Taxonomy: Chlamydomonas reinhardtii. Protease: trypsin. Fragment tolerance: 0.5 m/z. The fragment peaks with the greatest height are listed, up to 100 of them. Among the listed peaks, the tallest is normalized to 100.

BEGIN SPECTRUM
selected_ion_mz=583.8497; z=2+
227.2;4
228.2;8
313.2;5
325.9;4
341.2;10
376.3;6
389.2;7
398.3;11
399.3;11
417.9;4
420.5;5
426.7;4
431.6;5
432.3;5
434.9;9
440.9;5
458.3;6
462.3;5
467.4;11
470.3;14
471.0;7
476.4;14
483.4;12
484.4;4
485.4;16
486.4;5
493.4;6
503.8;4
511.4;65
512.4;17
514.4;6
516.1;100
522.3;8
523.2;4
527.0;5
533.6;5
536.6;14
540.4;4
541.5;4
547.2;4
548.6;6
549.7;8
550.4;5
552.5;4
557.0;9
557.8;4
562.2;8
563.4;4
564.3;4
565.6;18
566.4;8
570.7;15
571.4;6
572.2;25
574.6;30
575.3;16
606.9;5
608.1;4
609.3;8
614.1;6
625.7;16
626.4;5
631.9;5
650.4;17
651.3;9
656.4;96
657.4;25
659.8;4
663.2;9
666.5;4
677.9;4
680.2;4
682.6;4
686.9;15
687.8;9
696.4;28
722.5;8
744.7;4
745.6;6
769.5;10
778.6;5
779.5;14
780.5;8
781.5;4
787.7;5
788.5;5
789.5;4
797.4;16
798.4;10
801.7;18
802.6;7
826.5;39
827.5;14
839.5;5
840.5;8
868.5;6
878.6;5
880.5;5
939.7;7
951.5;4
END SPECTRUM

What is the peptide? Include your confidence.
{"GGIIGIPAVANGK": 0.98}

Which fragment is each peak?
389.2 -> y4, 656.4 -> y7, 769.5 -> y8, 826.5 -> y9, 939.7 -> y10, 228.2 -> b3, 341.2 -> b4, 398.3 -> b5, 511.4 -> b6, 778.6 -> b9, 493.4 -> b6-H2O, 313.2 -> a4, 470.3 -> y5-H2O or y10++, 512.4 -> b6 iso1, 657.4 -> y7 iso1, 827.5 -> y9 iso1